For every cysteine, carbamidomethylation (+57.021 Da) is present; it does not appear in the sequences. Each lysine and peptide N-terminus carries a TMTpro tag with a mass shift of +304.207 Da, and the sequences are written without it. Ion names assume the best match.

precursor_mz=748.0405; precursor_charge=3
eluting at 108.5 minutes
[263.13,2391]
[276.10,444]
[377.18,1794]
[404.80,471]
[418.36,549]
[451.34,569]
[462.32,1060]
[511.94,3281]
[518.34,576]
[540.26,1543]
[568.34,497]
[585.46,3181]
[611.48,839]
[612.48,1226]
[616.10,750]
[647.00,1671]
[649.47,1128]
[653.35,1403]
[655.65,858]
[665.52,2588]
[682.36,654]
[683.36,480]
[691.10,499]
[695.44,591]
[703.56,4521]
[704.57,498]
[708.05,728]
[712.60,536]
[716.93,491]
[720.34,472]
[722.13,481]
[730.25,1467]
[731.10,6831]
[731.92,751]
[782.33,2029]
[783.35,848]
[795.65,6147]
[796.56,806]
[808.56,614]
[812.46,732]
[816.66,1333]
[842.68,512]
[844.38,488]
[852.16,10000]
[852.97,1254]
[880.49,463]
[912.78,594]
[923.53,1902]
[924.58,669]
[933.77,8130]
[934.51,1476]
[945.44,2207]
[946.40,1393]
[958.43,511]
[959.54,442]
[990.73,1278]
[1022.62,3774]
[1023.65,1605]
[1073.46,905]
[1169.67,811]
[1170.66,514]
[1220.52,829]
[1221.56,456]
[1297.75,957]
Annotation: 263.13 = y2 | 377.18 = y3 | 418.36 = b1 | 462.32 = b5++ | 511.94 = b6++ | 540.26 = y4 | 585.46 = b7++ | 649.47 = b8++ | 653.35 = y5 | 695.44 = b3 | 731.10 = b9++ | 782.33 = y6 | 783.35 = y6 iso1 | 795.65 = b10++ | 808.56 = b4 | 852.16 = b11++ | 923.53 = b5 | 933.77 = b12++ | 945.44 = y7 | 946.40 = y7 iso1 | 990.73 = b13++ | 1022.62 = b6 | 1023.65 = b6 iso1 | 1073.46 = y8 | 1169.67 = b7 | 1170.66 = b7 iso1 | 1220.52 = y9 | 1221.56 = y9 iso1 | 1297.75 = b8
Candidate peptides:
#1 LYNLDVFQYELYNPM[+15.9949] (98%)
PTMs: oxidation on M15
Chemical formula: C99[13C]7H153N19[15N]2O30S
Share of listed intensity explained: 68%
Neutral mass: 2241.100 Da

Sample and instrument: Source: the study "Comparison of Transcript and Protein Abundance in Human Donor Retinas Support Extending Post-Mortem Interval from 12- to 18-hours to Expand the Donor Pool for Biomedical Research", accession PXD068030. Taxon: Homo sapiens. Proteins were cut into peptides with trypsin. Recorded with CID fragmentation (instrument: Orbitrap Eclipse). Fragment tolerance: 0.5 m/z.